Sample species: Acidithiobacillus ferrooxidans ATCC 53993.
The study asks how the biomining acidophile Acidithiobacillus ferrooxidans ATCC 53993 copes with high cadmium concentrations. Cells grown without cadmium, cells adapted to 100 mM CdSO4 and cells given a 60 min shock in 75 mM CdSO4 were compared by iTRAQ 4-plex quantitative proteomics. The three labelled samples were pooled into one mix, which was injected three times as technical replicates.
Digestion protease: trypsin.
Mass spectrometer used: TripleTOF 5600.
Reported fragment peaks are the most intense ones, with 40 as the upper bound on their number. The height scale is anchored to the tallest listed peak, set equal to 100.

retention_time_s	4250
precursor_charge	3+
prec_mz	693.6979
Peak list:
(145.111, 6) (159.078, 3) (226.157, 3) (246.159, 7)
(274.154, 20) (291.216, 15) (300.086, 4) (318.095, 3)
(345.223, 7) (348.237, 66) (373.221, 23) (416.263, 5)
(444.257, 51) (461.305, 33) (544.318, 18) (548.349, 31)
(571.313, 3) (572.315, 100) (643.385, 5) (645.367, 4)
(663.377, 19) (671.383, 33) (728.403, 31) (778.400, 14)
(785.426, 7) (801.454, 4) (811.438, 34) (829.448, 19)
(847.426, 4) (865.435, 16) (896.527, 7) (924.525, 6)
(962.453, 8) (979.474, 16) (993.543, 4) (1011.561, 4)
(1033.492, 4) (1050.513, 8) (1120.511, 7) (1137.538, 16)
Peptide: (+144.10)-EVAQVGTISANSDDSIGK(+144.10)
Assignment confidence: 99%
Formula: C81[13C]6H147N23[15N]2O33
Monoisotopic mass: 2078.0735 Da
Error: -0.8 ppm
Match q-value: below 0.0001
Taxon: Acidithiobacillus ferrooxidans
Precursor neutral mass: 2078.072 Da
Order taken from the database: S15-I16
Peak identities:
  572.315 b(4)
  348.237 y(2)
  444.257 b(3)
  811.438 b(7)-H2O
  671.383 b(5)
  548.349 y(4)
  728.403 b(6)
  373.221 b(2)
  274.154 b(1)
  663.377 y(5)
  829.448 b(7)
  544.318 a(4)
  865.435 y(7)
  1137.538 y(10)
  979.474 y(8)
  291.216 y(1)
  778.400 y(6)
  1050.513 y(9)
  962.453 y(8)-NH3
  345.223 a(2)
  246.159 a(1)
  1120.511 y(10)-NH3
  924.525 b(8)-H2O
  643.385 a(5)
  416.263 a(3)
  1011.561 b(9)-H2O
  1033.492 y(9)-NH3
  645.367 y(5)-H2O
  847.426 y(7)-H2O
  801.454 a(7)